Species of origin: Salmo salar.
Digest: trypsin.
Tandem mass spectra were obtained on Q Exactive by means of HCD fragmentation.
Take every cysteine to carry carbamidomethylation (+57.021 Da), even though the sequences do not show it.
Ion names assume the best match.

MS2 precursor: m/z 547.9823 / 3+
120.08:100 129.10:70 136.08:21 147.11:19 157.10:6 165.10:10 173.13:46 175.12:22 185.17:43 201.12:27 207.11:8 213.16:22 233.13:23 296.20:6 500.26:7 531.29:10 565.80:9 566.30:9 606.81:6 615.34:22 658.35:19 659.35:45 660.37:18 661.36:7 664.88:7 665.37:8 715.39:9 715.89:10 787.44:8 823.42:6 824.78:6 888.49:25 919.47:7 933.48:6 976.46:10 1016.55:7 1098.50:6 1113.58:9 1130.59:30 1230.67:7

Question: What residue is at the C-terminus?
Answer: R, arginine.

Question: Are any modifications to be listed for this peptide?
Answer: No, none.

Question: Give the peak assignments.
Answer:
ion	m/z
y1+ +R	175.12
y4+ +ENL	531.29
y6+ +QK	787.44
y7+ +T	888.49
y8+ +Q	1016.55
y9+ +N	1130.59
y9++	565.80
y10++ +V	615.34
y11++ +V	664.88
y12++ +T	715.39
b2+ +VL	213.16
y8-NH3++	500.26
y9-NH3+	1113.58
y10-NH3++	606.81
b3-H2O+	296.20
a2+	185.17
y9++ M+1	566.30
y11++ M+1	665.37
y12++ M+1	715.89

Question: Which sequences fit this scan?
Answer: VLTVVNQTQKENLR
Confidence in the match: 99%